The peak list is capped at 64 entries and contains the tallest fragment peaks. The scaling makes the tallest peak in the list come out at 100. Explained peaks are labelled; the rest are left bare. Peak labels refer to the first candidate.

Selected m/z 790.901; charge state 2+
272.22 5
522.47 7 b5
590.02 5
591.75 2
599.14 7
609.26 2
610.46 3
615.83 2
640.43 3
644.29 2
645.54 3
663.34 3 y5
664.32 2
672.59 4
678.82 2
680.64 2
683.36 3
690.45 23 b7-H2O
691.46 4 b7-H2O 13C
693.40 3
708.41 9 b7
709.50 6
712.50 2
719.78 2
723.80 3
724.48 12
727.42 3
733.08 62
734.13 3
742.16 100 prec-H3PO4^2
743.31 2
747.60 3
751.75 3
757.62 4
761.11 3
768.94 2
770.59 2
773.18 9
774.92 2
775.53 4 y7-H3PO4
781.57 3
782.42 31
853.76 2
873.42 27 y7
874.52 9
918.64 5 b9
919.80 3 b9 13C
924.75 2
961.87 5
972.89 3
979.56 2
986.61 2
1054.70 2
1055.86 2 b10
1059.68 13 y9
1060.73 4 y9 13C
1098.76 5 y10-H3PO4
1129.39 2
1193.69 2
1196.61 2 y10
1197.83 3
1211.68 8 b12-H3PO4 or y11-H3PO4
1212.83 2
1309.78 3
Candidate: ASLLHSVPLHSS[Phospho]PR
Probability: 0.80
Competing matches: ASLLHSVPLHS[Phospho]SPR 0.15
Neutral mass: 1579.787 Da

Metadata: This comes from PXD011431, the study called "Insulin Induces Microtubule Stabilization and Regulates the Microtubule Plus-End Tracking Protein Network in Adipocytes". The study's record names Rattus norvegicus and Mus musculus. The study asks how insulin regulates microtubules and the plus-end tracking protein network, centred on CLASP2 and G2L1, in 3T3-L1 adipocytes. Targeted phosphoproteomics of immunoprecipitated proteins in insulin-treated versus untreated cells, and G2L1 interactome studies, were done by gel-based LC-MS. Fragments were measured at unit resolution, so match them within 0.5 m/z.